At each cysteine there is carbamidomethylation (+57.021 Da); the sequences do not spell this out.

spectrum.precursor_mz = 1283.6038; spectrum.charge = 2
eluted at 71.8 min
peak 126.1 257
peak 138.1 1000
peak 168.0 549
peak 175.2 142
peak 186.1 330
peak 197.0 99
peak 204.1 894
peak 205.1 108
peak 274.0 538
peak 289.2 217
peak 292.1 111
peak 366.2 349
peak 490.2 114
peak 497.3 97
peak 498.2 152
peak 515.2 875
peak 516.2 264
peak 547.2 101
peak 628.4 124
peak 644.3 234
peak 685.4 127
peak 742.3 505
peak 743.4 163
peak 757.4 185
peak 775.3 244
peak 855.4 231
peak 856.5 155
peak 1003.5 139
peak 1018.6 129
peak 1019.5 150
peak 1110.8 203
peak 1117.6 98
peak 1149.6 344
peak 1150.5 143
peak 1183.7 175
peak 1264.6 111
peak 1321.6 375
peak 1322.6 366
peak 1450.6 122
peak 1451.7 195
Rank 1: TASGESEILDLEGDMYLGGLPENR, near certain
Modified residues: none
Molecular formula: C108H172N28O42S
Theoretical neutral mass: 2565.1905 Da
Precursor mass error: +1.0 ppm
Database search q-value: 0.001
Measured neutral mass: 2565.193 Da
Termini: one end was not made by the enzyme
Assignments:
515.2 y4
742.3 y7
1321.6 y12
1322.6 y12+i
1149.6 y10
516.2 y4+i
775.3 b8
644.3 b7-H2O
855.4 y8
289.2 y2
757.4 b8-H2O
743.4 y7+i
856.5 y8+i
498.2 y4-NH3
1150.5 y10+i
175.2 y1
1003.5 b10
1018.6 y9
685.4 y6
628.4 y5
1450.6 y13
1264.6 y11
497.3 y4-H2O

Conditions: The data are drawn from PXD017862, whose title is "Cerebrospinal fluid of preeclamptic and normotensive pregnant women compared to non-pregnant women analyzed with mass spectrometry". Sample: Homo sapiens. Sample details: material: cerebrospinal fluid; clinical group: non-pregnant. Proteolysis was carried out with trypsin. The instrument was Orbitrap Fusion Lumos, and the fragmentation method was HCD. Low-resolution MS/MS; allow 0.5 m/z on fragment masses.